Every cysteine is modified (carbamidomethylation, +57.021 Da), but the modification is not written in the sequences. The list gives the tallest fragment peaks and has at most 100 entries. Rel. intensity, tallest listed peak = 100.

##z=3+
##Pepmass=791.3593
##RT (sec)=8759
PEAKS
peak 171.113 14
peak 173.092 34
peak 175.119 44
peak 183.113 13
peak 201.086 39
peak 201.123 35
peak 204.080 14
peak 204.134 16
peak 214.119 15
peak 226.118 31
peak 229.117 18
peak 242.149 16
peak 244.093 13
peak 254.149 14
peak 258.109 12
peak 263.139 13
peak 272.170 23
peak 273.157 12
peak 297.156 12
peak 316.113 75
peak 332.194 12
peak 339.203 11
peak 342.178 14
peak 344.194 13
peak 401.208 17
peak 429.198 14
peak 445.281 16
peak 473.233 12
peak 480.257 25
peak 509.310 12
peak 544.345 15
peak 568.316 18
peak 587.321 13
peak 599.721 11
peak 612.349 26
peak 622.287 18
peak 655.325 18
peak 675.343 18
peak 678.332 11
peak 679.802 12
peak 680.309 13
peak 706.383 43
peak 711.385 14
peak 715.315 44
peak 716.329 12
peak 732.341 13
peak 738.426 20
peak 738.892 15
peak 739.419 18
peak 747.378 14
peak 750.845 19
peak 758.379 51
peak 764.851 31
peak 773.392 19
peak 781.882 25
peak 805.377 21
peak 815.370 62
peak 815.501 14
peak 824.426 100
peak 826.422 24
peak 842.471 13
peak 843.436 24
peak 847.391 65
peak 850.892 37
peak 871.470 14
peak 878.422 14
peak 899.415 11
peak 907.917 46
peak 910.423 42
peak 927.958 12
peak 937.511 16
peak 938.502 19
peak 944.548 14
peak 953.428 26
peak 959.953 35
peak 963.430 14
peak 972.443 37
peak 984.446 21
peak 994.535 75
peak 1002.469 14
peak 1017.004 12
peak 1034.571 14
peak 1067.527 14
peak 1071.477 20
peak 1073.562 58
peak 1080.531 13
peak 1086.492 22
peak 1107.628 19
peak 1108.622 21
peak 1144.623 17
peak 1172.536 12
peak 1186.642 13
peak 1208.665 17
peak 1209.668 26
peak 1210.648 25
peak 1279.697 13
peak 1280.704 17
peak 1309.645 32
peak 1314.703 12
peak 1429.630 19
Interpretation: AEDLENATVADATSHPNWSMGR, near certain, 99%
Modified residues: none
Error: +2.6 ppm
Intensity explained: 32%
Measured neutral mass: 2371.056 Da
Order not shown by the fragments: A1-E2, P16-G21
What each peak is: {"y1": 175.119, "y7": 847.391, "y8": 984.446, "y9": 1071.477, "y10": 1172.536, "y11²⁺": 622.287, "y12²⁺": 679.802, "y13": 1429.630, "y13²⁺": 715.315, "y14²⁺": 764.851, "y15²⁺": 815.370, "y16²⁺": 850.892, "y17²⁺": 907.917, "y18²⁺": 972.443, "y20²⁺": 1086.492, "b2": 201.086, "b3": 316.113, "b4": 429.198, "y17-NH3²⁺": 899.415, "y18-H2O²⁺": 963.430, "b18-NH3²⁺": 953.428, "a2": 173.092, "internal ADA": 258.109, "y12²⁺ iso1": 680.309}

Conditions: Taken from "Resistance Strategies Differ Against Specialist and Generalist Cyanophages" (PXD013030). Recorded for this sample: organism: Synechococcus; treatment: cyanophage infection. Proteins were digested with trypsin. Instrument: Q Exactive, HCD.